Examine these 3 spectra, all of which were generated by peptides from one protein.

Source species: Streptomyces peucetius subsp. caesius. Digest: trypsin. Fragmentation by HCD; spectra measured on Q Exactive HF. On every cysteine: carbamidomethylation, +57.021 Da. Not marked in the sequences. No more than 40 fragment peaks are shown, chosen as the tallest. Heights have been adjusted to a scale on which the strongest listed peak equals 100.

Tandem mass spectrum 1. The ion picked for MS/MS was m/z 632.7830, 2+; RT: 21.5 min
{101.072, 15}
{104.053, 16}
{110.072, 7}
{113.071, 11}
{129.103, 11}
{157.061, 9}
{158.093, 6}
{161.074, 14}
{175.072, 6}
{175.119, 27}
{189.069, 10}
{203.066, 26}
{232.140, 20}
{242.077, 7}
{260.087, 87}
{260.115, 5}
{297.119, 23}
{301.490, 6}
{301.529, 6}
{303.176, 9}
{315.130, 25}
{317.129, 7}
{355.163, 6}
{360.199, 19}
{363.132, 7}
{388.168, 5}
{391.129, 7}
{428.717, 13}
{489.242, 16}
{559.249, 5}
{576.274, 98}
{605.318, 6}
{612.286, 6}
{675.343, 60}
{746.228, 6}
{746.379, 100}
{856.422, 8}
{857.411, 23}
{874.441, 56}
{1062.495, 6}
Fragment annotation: y1 175.119 | y2 232.140 | y3 360.199 | y4 489.242 | y5 576.274 | y6 675.343 | y7 746.379 | y8 874.441 | y10 1062.495 | b2 203.066 | b3 260.087 | b4 391.129 | y1-NH3 158.093 | y5-NH3 559.249 | y8-H2O 856.422 | y8-NH3 857.411 | y8-H2O++ 428.717 | b3-H2O 242.077 | a2 175.072 | a4 363.132 | internal GM-CO 161.074 | internal GM 189.069 | internal EQG-H2O 297.119 | internal EQG 315.130 | internal GMQ 317.129 | internal GMQA 388.168 | Imm-Q 101.072 | Imm-M 104.053
Candidate peptides:
1. SDGMQAVSEQGR [99%]

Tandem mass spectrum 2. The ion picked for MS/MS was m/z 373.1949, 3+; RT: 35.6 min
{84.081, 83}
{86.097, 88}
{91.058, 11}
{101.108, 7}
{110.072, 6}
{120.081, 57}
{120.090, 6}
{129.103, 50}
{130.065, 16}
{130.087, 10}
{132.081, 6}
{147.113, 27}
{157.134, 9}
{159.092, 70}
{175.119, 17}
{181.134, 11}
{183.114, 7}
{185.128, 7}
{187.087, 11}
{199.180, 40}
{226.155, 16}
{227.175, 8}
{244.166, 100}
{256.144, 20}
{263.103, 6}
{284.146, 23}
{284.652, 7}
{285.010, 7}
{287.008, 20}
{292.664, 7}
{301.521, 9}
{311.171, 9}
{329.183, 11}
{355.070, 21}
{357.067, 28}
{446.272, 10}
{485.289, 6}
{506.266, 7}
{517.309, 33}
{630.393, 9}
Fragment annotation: y1 147.113 | y2 244.166 | y4 506.266 | b3 329.183 | y1-H2O 129.103 | y1-NH3 130.087 | y2-H2O 226.155 | b2-NH3 183.114 | b3-H2O 311.171 | a1 101.108 | Imm-K-NH3 84.081 | Imm-F 120.081 | Imm-W 159.092
Candidate peptides:
1. KAEPWFDPK [99%]

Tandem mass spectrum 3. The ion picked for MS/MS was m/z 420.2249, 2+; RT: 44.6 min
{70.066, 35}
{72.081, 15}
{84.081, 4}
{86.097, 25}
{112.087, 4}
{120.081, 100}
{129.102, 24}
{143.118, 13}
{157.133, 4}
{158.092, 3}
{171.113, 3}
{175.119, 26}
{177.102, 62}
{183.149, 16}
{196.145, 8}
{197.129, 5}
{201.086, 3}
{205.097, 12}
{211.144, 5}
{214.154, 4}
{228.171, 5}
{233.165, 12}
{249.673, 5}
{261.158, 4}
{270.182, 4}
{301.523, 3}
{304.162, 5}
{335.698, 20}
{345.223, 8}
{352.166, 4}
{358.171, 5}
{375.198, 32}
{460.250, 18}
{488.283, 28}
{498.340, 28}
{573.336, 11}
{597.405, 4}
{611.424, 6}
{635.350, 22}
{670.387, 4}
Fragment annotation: y1 175.119 | y2 304.162 | y3 375.198 | y4 488.283 | y5 635.350 | b2 205.097 | b3 352.166 | y1-NH3 158.092 | y3-NH3 358.171 | a2 177.102 | internal AE 201.086 | internal FL-CO 233.165 | internal FL 261.158 | Imm-L/I 86.097 | Imm-R-NH3 112.087 | Imm-F 120.081
Candidate peptides:
1. GFFLAER [99%]

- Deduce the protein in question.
  Mycothiol acetyltransferase (mshD, A0ABY6I7P0).

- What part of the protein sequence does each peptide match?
  SDGMQAVSEQGR (38-49), KAEPWFDPK (204-212), GFFLAER (213-219).

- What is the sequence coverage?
  Sequence coverage is 9% (28 of 307 residues).